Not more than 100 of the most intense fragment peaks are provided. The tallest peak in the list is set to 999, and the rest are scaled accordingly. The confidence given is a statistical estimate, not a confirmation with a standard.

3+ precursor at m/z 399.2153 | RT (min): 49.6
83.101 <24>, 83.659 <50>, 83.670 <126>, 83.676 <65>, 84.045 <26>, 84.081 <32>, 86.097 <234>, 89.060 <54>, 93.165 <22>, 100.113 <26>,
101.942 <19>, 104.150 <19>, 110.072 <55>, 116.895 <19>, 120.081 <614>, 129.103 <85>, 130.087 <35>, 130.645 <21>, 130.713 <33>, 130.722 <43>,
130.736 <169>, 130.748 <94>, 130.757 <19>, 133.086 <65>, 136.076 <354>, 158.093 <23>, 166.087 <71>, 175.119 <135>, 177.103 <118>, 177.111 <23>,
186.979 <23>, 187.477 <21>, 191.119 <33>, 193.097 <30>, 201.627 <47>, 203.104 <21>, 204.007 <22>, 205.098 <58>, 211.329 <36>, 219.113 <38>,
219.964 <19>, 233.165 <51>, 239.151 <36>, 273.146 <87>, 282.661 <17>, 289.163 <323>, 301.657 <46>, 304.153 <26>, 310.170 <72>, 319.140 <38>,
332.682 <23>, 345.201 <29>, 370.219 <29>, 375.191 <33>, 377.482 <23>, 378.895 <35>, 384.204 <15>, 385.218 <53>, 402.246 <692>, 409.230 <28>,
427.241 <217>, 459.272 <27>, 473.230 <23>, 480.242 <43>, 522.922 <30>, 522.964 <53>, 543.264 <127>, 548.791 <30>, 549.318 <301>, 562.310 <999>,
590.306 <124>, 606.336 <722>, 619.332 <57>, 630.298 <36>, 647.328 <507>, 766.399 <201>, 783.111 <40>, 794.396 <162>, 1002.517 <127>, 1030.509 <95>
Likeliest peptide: VRNGYGFINR
Reliability: 99%
Molecular formula: C53H82N18O14; Calculated mass: 1194.6258 Da; Precursor error: -1.4 ppm; Explained intensity: 71%; Cleavages seen: 8 of 9; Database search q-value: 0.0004; Order not shown by the fragments: R2-N3
Annotated peaks: {"562.310": "a5", "606.336": "y5", "402.246": "y3", "120.081": "imm F", "647.328": "b6", "136.076": "imm Y", "289.163": "y2", "549.318": "y4", "86.097": "imm L/I", "427.241": "b4", "766.399": "a7", "794.396": "b7", "175.119": "y1", "590.306": "b5", "177.103": "b3-NH3(2+)", "205.098": "internal-GF", "619.332": "a6", "385.218": "y3-NH3", "201.627": "y3(2+)", "630.298": "b6-NH3", "239.151": "b2-NH3", "548.791": "y9(2+)", "370.219": "b3", "409.230": "b4-H2O", "158.093": "y1-NH3"}

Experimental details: Species sampled: Homo sapiens. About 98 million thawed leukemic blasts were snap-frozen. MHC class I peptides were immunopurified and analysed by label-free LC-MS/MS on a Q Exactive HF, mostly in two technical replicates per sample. Sample conditions: material: xenograft tumor from NSG mouse; clinical group: acute myeloid leukemia; extract: MHC class I peptides. The peptides were measured without protease digestion. The measurements were made on Q Exactive HF.